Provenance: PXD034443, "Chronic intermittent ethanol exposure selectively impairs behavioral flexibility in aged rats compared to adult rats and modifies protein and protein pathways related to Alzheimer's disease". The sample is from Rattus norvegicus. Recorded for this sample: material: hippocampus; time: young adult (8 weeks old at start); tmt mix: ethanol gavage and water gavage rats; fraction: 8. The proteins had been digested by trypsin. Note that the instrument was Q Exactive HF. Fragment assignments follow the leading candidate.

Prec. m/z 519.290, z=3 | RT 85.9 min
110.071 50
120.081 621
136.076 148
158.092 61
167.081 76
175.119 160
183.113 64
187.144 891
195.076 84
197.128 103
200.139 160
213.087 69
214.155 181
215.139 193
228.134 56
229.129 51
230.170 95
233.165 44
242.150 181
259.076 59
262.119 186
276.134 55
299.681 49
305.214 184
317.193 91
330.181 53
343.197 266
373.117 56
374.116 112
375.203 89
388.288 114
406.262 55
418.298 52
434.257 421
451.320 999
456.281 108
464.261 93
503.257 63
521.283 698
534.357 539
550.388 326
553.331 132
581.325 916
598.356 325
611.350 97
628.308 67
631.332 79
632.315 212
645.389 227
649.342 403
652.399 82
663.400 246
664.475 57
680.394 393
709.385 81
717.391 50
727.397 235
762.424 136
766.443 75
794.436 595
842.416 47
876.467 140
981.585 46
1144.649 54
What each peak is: y1 175.119, y3 317.193, y4 464.261, y5 521.283, y6 649.342, y7 762.424, y8 876.467, b1 434.257, b2 581.325, b3 680.394, b4 794.436, y1-17 158.092, y2-17 229.129, y6-17 632.315, a1 406.262, a2 553.331, a3 652.399, a4 766.443, NL-28 internal 200.139, LQ-28 internal 214.155, NL internal 228.134, LQ internal 242.150, GFA internal 276.134, imm(F) 120.081, intact tag 305.214
Matches:
  [TMTpro]-EFVNLQGFAAR (prob. 99%)
Molecular formula: C65[13C]7H111N17[15N]2O19 | Share of listed intensity explained: 49% | Observed mass: 1554.848 Da